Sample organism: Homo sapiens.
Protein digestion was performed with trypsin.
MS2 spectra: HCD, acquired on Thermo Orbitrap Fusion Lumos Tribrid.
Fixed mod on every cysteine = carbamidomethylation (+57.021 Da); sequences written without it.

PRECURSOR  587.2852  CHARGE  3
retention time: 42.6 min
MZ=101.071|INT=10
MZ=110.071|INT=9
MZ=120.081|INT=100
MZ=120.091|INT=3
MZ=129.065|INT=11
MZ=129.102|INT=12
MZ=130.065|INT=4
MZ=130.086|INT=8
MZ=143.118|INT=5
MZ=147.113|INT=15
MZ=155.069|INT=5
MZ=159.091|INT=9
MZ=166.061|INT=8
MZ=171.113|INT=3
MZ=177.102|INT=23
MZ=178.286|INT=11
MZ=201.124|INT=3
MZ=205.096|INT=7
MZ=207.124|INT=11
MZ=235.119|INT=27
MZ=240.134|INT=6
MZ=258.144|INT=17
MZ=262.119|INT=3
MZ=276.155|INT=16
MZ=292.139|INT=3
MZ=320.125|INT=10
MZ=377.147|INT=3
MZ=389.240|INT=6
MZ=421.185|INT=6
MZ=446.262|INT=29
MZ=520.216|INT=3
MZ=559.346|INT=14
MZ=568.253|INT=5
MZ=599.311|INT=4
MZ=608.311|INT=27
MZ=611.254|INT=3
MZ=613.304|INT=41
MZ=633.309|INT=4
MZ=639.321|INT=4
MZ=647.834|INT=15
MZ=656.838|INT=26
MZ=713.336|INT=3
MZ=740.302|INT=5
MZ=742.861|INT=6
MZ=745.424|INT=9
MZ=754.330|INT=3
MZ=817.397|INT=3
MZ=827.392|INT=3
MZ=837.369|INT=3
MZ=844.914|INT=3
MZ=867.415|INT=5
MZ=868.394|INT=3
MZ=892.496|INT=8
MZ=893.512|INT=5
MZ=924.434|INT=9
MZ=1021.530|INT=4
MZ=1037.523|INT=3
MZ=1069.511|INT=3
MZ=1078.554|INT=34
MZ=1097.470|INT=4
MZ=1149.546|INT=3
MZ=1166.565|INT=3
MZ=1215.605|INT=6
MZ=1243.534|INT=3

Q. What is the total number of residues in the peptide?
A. Peptide length = 16 residues.

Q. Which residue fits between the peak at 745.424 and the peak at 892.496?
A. The spacing comes out at 147.072. That corresponds to phenylalanine (F), residue mass 147.068.

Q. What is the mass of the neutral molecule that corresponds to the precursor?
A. Take the m/z, subtract 1.00728, multiply what remains by 3, and you get 1758.834 Da.

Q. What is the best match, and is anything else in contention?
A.
#1 AGFGDPHGEFWLGLEK - very strong

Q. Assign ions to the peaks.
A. 147.113 (y1), 276.155 (y2), 389.240 (y3), 446.262 (y4), 559.346 (y5), 745.424 (y6), 892.496 (y7), 1021.530 (y8), 1078.554 (y9), 1215.605 (y10), 608.311 (y10²⁺), 656.838 (y11²⁺), 844.914 (y15²⁺), 129.065 (b2), 742.861 (b14²⁺), 129.102 (y1-H2O), 130.086 (y1-NH3), 258.144 (y2-H2O), 599.311 (y10-H2O²⁺), 647.834 (y11-H2O²⁺), 101.071 (a2), 143.118 (int(LG-CO)), 171.113 (int(LG)), 177.102 (int(GF-CO)), 205.096 (int(GF)), 207.124 (int(PH-CO)), 235.119 (int(PH)), 262.119 (int(GFG)), 292.139 (int(PHG)), 320.125 (int(FGD)), 377.147 (int(GFGD)), 421.185 (int(PHGE)), 520.216 (int(GEFW)), 568.253 (int(PHGEF)), 754.330 (int(PHGEFW)), 110.071 (immonium H), 120.081 (immonium F), 159.091 (immonium W)

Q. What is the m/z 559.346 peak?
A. Assignment for m/z 559.346: y5, i.e. the last 5 residues (LGLEK), charge 1+.